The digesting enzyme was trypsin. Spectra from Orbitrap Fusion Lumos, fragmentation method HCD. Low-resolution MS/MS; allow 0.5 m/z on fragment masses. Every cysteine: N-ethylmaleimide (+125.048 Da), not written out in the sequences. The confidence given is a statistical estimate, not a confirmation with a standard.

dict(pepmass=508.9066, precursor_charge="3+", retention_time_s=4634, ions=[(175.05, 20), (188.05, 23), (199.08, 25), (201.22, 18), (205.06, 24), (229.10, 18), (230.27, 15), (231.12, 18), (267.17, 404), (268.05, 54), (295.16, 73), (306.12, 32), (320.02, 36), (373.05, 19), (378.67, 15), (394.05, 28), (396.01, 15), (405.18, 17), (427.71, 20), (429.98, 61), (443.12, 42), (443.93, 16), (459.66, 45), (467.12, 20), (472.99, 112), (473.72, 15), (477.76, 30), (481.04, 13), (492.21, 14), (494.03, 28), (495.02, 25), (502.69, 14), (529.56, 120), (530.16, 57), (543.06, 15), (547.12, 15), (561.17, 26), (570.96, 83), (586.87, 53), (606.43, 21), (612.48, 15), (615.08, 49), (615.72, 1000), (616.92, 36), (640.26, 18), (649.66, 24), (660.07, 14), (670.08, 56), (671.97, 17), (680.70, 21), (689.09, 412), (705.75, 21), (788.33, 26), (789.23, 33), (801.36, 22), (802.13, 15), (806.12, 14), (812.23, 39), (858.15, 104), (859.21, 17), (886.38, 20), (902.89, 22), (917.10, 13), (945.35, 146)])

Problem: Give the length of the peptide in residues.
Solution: 13 amino acid residues.

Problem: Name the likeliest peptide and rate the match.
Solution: FFGDISGMVQHMR [high]

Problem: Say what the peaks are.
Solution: 615.72 -> y11^2+ | 689.09 -> y12^2+ | 267.17 -> a2 | 945.35 -> y8 | 529.56 -> y9^2+ | 472.99 -> y8^2+ | 858.15 -> y7 | 570.96 -> y4 | 295.16 -> b2 | 443.12 -> y3 | 306.12 -> y2 | 477.76 -> b9^2+ | 801.36 -> y6 | 467.12 -> b4 | 859.21 -> y7 M+1 | 443.93 -> y3 M+1

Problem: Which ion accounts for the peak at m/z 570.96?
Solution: m/z 570.96 = y4; the last 4 residues (QHMR), charge 1+.